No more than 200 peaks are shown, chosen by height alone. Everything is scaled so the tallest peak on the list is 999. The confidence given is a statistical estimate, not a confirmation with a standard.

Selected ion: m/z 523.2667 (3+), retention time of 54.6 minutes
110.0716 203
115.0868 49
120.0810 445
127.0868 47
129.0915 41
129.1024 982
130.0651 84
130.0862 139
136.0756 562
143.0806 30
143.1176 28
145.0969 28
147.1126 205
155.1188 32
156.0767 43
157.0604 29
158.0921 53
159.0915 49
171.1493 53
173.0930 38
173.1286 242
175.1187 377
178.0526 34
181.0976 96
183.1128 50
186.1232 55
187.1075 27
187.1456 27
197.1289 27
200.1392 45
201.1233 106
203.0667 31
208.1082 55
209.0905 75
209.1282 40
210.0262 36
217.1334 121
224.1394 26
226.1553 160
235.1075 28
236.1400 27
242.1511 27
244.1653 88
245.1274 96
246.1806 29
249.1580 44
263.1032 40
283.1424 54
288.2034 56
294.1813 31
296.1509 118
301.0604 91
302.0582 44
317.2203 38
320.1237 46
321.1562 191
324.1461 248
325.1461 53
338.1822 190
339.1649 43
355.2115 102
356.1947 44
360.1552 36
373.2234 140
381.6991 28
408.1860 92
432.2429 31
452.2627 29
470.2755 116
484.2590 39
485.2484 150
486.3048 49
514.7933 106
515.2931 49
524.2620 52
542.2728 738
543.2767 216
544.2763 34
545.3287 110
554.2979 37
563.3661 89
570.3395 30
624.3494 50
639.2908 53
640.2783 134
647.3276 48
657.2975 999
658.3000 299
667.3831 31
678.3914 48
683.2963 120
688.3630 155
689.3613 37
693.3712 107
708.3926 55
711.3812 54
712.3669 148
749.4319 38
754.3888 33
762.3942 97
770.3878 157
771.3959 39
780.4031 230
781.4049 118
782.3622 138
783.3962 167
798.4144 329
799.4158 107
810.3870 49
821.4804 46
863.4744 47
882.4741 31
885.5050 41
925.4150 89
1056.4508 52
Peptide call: KPFPPGSSIN(+0.98)GFYR (90%)
Elemental formula: C74H106N18O20 | Calculated monoisotopic mass: 1566.7831 Da | Share of listed intensity explained: 54% | Protein's organism: Dreissena polymorpha | Neutral mass: 1566.778 Da
Labelled peaks: 175.1187 [y1 +R] | 338.1822 [y2 +Y] | 485.2484 [y3 +F] | 542.2728 [y4 +G] | 657.2975 [y5 +N(+0.98)] | 770.3878 [y6 +I] | 226.1553 [b2 +KP] | 373.2234 [b3 +F] | 470.2755 [b4 +P] | 624.3494 [b6 +PG] | 711.3812 [b7 +S] | 356.1947 [b7^2] | 798.4144 [b8 +S] | 158.0921 [y1-17] | 321.1562 [y2-17] | 524.2620 [y4-18] | 640.2783 [y5-17] | 209.1282 [b2-17] | 355.2115 [b3-18] | 452.2627 [b4-18] | 693.3712 [b7-18] | 780.4031 [b8-18] | 173.1286 [internal SI-28] | 183.1128 [internal SI-18] | 201.1233 [internal SI] | 217.1334 [internal PF-28] | 245.1274 [internal PF] | 320.1237 [internal N(+0.98)GF] | 339.1649 [internal PPGS] | 120.0810 [imm F] | 136.0756 [imm Y] | 543.2767 [y4+i] | 544.2763 [y4+2i] | 658.3000 [y5+i] | 771.3959 [y6+i] | 781.4049 [b8-18+i] | 799.4158 [b8+i]

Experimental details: The origin of the sample is Dreissena polymorpha. The peptides come from proteins digested with trypsin. Source instrument: Q Exactive HF.